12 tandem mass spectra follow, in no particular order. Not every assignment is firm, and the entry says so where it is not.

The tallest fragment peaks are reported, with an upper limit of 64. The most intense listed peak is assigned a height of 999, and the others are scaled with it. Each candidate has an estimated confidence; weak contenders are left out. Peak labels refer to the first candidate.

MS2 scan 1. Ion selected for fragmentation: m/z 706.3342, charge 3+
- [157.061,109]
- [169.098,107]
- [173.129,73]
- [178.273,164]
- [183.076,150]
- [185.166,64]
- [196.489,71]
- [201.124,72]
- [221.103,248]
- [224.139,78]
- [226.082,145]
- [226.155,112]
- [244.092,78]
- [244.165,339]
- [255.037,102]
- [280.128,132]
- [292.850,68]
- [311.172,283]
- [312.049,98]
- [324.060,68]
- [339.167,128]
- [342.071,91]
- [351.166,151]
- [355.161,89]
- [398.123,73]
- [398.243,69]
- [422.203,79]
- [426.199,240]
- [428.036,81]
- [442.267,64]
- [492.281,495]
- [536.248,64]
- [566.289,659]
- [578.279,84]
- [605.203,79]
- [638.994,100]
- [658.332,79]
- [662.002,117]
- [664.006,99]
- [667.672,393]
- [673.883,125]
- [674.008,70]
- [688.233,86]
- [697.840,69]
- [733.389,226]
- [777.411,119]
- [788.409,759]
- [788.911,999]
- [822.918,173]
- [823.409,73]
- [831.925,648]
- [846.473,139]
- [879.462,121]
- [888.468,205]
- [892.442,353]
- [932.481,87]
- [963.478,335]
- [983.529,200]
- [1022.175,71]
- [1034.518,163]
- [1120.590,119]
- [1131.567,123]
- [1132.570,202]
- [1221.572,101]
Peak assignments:
244.165	y2 +PK
442.267	y4 +PT
733.389	y7 +AGY
846.473	y8 +I
983.529	y9 +H
1120.590	y10 +H
788.409	y14(2+)
831.925	y15(2+) +S
888.468	y16(2+) +L
255.037	b2 +S(+79.97)S
342.071	b3 +S
226.155	y2-H2O
822.918	y15-H2O(2+)
823.409	y15-NH3(2+)
879.462	y16-H2O(2+)
157.061	b2-H3PO4
244.092	b3-H3PO4
324.060	b3-H2O
788.911	y14(2+) iso1
Putative peptide: S(+79.97)SSLSPNMLHHIAGYPTPK - 80% or SS(+79.97)SLSPNMLHHIAGYPTPK - 15%
The fragments leave the site open.

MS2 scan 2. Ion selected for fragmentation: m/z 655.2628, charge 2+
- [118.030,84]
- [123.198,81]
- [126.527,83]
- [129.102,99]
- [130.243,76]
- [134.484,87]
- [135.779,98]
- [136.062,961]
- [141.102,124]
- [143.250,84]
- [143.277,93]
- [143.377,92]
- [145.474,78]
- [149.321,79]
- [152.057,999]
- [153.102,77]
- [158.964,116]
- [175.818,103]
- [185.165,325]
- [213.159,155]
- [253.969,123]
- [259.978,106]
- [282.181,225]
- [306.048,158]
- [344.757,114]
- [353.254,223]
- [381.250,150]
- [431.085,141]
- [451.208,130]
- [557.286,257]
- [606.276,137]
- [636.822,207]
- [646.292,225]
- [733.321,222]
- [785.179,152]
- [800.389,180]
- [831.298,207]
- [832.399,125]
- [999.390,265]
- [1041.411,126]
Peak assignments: -
Putative peptide: unknown

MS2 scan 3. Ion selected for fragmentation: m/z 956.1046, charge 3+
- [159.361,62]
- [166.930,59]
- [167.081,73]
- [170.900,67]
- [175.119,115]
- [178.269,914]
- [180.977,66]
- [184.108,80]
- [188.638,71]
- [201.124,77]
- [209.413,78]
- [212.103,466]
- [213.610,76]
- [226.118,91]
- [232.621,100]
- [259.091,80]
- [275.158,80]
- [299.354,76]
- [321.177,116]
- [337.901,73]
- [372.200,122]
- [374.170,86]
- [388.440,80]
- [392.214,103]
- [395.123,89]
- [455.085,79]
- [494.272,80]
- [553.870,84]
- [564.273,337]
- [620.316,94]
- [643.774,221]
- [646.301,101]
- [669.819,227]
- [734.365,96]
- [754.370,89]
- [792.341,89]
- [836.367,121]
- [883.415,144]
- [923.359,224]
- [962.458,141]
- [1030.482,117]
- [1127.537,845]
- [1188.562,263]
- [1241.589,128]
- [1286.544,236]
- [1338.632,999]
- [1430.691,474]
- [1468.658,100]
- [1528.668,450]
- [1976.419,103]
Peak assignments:
321.177	y3 +SSK
392.214	y4 +A
754.370	y7 +QSF
883.415	y8 +E
1030.482	y9 +F
1127.537	y10 +P
564.273	y10(2+)
1241.589	y11 +N
1338.632	y12 +P
669.819	y12(2+)
372.200	b3 +SRQ
836.367	b7
1286.544	b11
643.774	b11(2+)
1528.668	b13 +LE
1188.562	b11-H3PO4
1430.691	b13-H3PO4
184.108	internal-PN-CO
201.124	internal-TV
212.103	internal-PN
226.118	internal-QP
374.170	internal-PFE
Putative peptide: SRQPS(+79.97)TVSTFDLEPNPFEQSFASSK - 65% or SRQPST(+79.97)VSTFDLEPNPFEQSFASSK - 20% or S(+79.97)RQPSTVSTFDLEPNPFEQSFASSK - 5%
The fragments leave the site open.

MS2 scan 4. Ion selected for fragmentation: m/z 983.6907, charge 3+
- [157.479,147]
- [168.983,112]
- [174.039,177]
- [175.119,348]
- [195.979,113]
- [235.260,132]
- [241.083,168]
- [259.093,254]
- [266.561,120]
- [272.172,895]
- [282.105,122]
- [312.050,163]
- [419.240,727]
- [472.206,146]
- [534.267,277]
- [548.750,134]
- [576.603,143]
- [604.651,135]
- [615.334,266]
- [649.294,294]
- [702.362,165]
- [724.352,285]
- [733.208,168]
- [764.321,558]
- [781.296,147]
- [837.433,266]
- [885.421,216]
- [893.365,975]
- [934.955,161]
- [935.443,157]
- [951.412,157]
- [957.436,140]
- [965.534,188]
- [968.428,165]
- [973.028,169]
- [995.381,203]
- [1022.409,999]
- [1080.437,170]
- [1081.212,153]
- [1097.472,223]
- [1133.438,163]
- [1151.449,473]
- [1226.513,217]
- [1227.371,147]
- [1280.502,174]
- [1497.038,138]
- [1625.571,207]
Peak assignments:
175.119	y1 +R
272.172	y2 +P
419.240	y3 +F
534.267	y4 +D
649.294	y5 +D
764.321	y6 +D
893.365	y7 +E
1022.409	y8 +E
1151.449	y9 +E
1280.502	y10 +E
1625.571	y13 +DDD
995.381	b8
1133.438	y9-H2O
968.428	b9-H3PO4
1097.472	b10-H3PO4
1226.513	b11-H3PO4
241.083	internal-EE-H2O
259.093	internal-EE
472.206	internal-IDNE
Putative peptide: IIDNEQS(+79.97)DAEEDDDEEEEDDDFPR - 99%

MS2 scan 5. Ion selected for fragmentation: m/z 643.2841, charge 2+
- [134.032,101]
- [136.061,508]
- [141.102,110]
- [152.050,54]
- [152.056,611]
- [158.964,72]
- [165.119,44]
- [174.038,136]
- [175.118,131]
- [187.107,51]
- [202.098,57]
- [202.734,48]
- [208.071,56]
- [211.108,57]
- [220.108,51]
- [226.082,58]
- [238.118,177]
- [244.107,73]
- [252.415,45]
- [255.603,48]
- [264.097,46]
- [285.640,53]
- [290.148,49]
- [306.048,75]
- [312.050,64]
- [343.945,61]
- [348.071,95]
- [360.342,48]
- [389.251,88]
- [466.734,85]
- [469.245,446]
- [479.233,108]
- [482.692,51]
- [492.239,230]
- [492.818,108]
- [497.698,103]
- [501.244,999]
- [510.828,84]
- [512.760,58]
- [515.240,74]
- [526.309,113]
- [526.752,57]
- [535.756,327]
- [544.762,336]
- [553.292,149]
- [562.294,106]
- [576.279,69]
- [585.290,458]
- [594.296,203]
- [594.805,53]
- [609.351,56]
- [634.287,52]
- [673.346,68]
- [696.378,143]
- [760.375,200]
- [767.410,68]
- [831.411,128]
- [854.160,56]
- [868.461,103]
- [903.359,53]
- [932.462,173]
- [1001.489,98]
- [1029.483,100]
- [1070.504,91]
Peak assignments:
175.118	y1 +R
389.251	y3 +TL
526.309	y4 +H
673.346	y5 +M(+15.99)
760.375	y6 +S
831.411	y7 +A
932.462	y8 +T
466.734	y8(2+)
187.107	b2 +VS
609.351	y5-CH4SO
696.378	y6-CH4SO
767.410	y7-CH4SO
868.461	y8-CH4SO
1001.489	y9-H3PO4
501.244	y9-H3PO4(2+)
544.762	y10-H3PO4(2+)
515.240	b6-H3PO4
594.296	prec-H3PO4(2+)
594.805	prec-H3PO4(2+) iso1
Putative peptide: VSS(+79.97)TASM(+15.99)HTLR - 98%

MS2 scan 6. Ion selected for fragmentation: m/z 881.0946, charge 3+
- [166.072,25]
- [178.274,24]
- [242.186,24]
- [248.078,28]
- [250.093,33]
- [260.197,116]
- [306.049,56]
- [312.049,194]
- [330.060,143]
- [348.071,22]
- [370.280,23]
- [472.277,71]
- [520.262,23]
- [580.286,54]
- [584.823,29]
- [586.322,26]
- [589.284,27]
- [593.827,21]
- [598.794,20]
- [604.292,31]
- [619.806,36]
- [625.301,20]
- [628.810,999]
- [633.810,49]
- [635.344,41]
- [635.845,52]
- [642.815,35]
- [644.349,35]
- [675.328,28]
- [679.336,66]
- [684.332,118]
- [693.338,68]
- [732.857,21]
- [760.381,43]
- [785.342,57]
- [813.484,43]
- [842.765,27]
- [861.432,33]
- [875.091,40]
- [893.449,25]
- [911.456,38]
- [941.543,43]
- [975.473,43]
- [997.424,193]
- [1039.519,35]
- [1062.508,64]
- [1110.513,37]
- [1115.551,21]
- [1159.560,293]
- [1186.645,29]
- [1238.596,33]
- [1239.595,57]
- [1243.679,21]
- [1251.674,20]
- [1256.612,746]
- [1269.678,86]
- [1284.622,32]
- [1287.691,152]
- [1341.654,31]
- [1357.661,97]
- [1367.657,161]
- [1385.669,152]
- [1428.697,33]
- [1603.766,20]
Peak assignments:
260.197	y2 +IK
472.277	y4 +PD
586.322	y5 +N
760.381	y7 +SS
861.432	y8 +T
975.473	y9 +N
1062.508	y10 +S
1159.560	y11 +P
580.286	y11(2+)
1256.612	y12 +P
628.810	y12(2+)
1357.661	y13 +T
679.336	y13(2+)
1428.697	y14 +A
242.186	b2 +KI
370.280	b3 +K
911.456	b8
1039.519	b9 +Q
520.262	b9(2+)
1284.622	b12 +SSA
642.815	b12(2+)
1385.669	b13 +T
693.338	b13(2+)
1238.596	y12-H2O
1239.595	y12-NH3
619.806	y12-H2O(2+)
813.484	b8-H3PO4
893.449	b8-H2O
941.543	b9-H3PO4
1186.645	b12-H3PO4
593.827	b12-H3PO4(2+)
633.810	b12-H2O(2+)
1287.691	b13-H3PO4
1367.657	b13-H2O
644.349	b13-H3PO4(2+)
684.332	b13-H2O(2+)
732.857	b14-H2O(2+)
875.091	prec-H2O(3+)
Putative peptide: KIKS(+79.97)STSVQSSATPPSNTSSNPDIK - 45% or KIKSS(+79.97)TSVQSSATPPSNTSSNPDIK - 35% or KIKSST(+79.97)SVQSSATPPSNTSSNPDIK - 15% or KIKSSTS(+79.97)VQSSATPPSNTSSNPDIK - 10%
The fragments leave the site open.

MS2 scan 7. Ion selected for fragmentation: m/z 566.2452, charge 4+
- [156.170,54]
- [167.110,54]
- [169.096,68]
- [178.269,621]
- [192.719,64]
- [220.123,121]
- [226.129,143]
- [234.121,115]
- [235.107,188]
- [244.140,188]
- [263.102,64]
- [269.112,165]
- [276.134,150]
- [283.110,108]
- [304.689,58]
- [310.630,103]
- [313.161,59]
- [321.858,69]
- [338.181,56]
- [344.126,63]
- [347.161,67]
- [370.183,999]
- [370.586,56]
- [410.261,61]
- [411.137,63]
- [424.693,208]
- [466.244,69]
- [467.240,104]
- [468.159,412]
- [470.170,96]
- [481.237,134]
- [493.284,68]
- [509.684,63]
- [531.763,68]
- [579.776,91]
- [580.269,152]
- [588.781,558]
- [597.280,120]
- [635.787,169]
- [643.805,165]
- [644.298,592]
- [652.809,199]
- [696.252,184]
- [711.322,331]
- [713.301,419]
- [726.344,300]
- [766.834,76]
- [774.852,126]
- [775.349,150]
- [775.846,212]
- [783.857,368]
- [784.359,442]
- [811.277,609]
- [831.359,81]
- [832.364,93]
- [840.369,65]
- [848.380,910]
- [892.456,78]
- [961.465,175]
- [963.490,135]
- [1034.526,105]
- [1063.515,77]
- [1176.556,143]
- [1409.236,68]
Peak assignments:
338.181	y2 +YR
466.244	y3 +Q
597.280	y4 +M
711.322	y5 +N
848.380	y6 +H
424.693	y6(2+)
961.465	y7 +I
481.237	y7(2+)
531.763	y8(2+) +T
1176.556	y9 +N
588.781	y9(2+)
652.809	y10(2+) +Q
726.344	y11(2+) +F
783.857	y12(2+) +D
244.140	b2 +RS
411.137	b3 +S(+79.97)
468.159	b4 +G
283.110	b5(2+) +P
696.252	b6 +M
811.277	b7 +D
831.359	y6-NH3
579.776	y9-H2O(2+)
643.805	y10-H2O(2+)
644.298	y10-NH3(2+)
774.852	y12-H2O(2+)
775.349	y12-NH3(2+)
840.369	y13-H2O(2+)
226.129	b2-H2O
313.161	b3-H3PO4
370.183	b4-H3PO4
467.240	b5-H3PO4
234.121	b5-H3PO4(2+)
713.301	b7-H3PO4
784.359	b14-H3PO4(2+)
235.107	internal-DF-CO
263.102	internal-DF
276.134	internal-FQ
344.126	internal-PMD
775.846	y12-NH3(2+) iso1
Putative peptide: RSS(+79.97)GPMDFQNTIHNMQYR - 60% or RS(+79.97)SGPMDFQNTIHNMQYR - 40%
The fragments leave the site open.

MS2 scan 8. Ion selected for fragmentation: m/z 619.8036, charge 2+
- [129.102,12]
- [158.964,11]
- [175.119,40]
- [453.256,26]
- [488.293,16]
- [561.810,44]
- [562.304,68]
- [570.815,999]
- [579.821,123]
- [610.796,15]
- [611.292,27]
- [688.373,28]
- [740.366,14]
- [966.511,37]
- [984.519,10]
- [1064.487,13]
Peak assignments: -
Putative peptide: none found

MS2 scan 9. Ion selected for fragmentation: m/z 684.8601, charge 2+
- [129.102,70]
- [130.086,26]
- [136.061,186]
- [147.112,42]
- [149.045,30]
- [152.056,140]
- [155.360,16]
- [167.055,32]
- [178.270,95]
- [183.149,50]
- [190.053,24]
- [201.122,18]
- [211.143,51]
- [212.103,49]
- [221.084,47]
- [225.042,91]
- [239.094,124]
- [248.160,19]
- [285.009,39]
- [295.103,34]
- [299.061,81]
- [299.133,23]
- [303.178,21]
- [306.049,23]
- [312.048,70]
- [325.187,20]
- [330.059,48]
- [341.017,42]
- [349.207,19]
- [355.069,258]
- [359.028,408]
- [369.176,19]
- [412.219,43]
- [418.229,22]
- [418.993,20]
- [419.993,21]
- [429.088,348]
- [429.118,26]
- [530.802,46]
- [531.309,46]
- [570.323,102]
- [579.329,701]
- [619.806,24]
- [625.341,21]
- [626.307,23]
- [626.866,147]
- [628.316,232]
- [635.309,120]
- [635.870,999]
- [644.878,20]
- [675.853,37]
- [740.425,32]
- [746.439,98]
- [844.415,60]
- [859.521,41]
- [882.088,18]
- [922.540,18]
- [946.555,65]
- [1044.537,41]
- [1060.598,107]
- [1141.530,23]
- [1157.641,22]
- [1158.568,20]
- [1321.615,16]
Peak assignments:
147.112	y1 +K
248.160	y2 +T
349.207	y3 +T
844.415	y7
1044.537	y9 +SL
1158.568	y10 +N
628.316	y11(2+) +P
211.143	b2 +IP
325.187	b3 +N
412.219	b4 +S
740.425	b7 +LSK
129.102	y1-H2O
130.086	y1-NH3
418.229	y4-H3PO4
531.309	y5-H3PO4
746.439	y7-H3PO4
859.521	y8-H3PO4
946.555	y9-H3PO4
1060.598	y10-H3PO4
530.802	y10-H3PO4(2+)
1157.641	y11-H3PO4
579.329	y11-H3PO4(2+)
619.806	y11-NH3(2+)
922.540	b9-H3PO4
183.149	a2
635.870	prec-H3PO4(2+)
675.853	prec-H2O(2+)
201.122	internal-SL
212.103	internal-PN
299.133	internal-PNS
Putative peptide: IPNSLSKIS(+79.97)TTK - 95%

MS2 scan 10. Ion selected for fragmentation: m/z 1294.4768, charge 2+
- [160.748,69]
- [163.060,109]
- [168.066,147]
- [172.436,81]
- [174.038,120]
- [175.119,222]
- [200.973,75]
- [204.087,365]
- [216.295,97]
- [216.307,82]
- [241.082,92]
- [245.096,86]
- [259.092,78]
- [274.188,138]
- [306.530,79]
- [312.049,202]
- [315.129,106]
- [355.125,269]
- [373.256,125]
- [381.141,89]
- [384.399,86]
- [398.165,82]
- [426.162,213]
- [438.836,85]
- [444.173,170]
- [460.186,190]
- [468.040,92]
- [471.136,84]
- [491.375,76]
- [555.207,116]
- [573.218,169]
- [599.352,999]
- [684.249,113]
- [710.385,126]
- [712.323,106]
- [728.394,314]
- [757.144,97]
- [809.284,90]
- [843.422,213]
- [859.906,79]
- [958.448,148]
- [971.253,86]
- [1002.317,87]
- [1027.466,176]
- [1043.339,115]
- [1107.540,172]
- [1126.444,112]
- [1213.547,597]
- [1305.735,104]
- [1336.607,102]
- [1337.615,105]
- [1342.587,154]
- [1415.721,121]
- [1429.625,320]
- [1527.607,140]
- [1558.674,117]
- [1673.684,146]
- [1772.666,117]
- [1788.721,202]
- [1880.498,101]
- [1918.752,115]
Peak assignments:
175.119	y1 +R
274.188	y2 +V
373.256	y3 +V
599.352	y5 +PE
728.394	y6 +E
843.422	y7 +D
958.448	y8 +D
1527.607	y12
259.092	b2 +EE
444.173	b4 +NA
573.218	b5 +E
710.385	y6-H2O
1027.466	y9-H3PO4
1213.547	y10-H3PO4
1342.587	y11-H3PO4
1429.625	y12-H3PO4
1558.674	y13-H3PO4
1673.684	y14-H3PO4
1788.721	y15-H3PO4
241.082	b2-H2O
355.125	b3-H2O
426.162	b4-H2O
555.207	b5-H2O
684.249	b6-H2O
1043.339	b9-H2O
315.129	internal-ENA
Putative peptide: EENAEEDDESEWS(+79.97)DDEPEVVR - 99%

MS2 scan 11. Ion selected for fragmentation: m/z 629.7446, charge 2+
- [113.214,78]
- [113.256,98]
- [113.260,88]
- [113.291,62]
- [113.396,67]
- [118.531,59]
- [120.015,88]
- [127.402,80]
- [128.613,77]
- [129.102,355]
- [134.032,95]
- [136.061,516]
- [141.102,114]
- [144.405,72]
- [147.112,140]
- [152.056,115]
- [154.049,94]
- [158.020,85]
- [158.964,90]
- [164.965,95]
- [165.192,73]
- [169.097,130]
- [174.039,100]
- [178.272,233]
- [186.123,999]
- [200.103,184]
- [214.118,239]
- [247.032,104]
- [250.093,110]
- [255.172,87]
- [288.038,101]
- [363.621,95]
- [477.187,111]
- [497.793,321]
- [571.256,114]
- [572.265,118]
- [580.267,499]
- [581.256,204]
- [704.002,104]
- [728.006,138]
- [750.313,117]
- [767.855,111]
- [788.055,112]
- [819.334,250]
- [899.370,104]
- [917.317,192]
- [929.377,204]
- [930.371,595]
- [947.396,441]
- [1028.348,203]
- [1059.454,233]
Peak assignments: -
Putative peptide: unassigned

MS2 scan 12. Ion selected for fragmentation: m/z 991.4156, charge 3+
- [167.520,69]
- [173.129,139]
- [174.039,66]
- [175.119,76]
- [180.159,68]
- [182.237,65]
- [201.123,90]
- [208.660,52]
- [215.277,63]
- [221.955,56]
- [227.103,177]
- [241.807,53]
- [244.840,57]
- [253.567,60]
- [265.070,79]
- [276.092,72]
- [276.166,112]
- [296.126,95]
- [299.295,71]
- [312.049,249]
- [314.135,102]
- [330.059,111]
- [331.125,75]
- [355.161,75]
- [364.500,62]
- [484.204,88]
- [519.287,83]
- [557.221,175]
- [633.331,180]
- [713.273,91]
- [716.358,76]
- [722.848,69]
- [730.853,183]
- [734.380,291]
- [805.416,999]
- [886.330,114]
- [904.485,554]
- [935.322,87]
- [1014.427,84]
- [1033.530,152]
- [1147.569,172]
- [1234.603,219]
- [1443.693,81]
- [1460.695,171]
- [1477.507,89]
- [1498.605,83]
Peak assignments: -
Putative peptide: not identified

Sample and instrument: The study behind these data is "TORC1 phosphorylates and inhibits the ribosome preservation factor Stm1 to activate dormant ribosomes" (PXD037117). Species listed for the study: Saccharomyces cerevisiae and Homo sapiens. The instrument in this experiment was Orbitrap Fusion Lumos.